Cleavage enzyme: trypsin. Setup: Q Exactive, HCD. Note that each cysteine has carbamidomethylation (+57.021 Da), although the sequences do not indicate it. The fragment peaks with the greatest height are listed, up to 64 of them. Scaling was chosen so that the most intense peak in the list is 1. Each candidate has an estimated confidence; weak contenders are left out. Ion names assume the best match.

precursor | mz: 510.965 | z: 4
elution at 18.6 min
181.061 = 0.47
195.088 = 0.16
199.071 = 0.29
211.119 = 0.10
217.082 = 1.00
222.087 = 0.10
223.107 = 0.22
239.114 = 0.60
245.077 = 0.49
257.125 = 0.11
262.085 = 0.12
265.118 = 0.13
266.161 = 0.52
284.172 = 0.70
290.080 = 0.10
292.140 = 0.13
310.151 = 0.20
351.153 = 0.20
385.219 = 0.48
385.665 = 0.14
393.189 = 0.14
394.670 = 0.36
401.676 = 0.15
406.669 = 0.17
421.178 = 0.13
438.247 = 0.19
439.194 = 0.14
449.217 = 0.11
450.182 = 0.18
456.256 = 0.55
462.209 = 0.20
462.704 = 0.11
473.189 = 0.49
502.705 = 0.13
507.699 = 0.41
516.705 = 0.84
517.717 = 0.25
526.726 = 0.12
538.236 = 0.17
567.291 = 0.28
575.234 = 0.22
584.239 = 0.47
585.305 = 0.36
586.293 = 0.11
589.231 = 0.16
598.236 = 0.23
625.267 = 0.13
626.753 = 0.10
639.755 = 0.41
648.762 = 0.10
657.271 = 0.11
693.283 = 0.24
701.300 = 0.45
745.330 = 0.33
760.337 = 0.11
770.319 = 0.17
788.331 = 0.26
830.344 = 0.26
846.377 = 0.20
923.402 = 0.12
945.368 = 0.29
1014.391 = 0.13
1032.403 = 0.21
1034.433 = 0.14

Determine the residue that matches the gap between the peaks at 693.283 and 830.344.
The peaks are 137.061 apart, matching histidine (H) with residue mass 137.059.

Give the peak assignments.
[(217.082, "a2"), (516.705, "b8^2"), (284.172, "y2"), (239.114, "int(TH)"), (456.256, "y4"), (266.161, "y2-18"), (245.077, "b2"), (473.189, "b7^2"), (385.219, "y3"), (639.755, "b10-18^2"), (507.699, "b8-18^2"), (585.305, "y5"), (745.330, "y6"), (945.368, "b7"), (567.291, "y5-18"), (830.344, "b6"), (693.283, "b5"), (598.236, "b9^2"), (1032.403, "b8"), (846.377, "y7"), (310.151, "int(ATH)"), (438.247, "y4-18"), (538.236, "int(ERHN[Deamidated])"), (406.669, "b6-18^2"), (589.231, "b9-18^2"), (439.194, "int(EATH)"), (265.118, "int(YT)"), (292.140, "int(ATH-18)"), (1014.391, "b8-18"), (262.085, "int(TC)"), (449.217, "int(YER)"), (211.119, "int(TH-28)"), (648.762, "b10^2"), (290.080, "int(CE)")]

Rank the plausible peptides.
1. DEYERHN[Deamidated]SYTCEATHK (almost certain, 98%)

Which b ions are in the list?
b2, b5, b6, b7, b8, b9 and b10.

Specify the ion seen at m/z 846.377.
m/z 846.377 is due to y7, that is, the last 7 residues (TCEATHK), charge 1+.

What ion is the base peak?
The m/z 217.082 peak is a2, meaning the first 2 residues (DE), charge 1+, minus CO.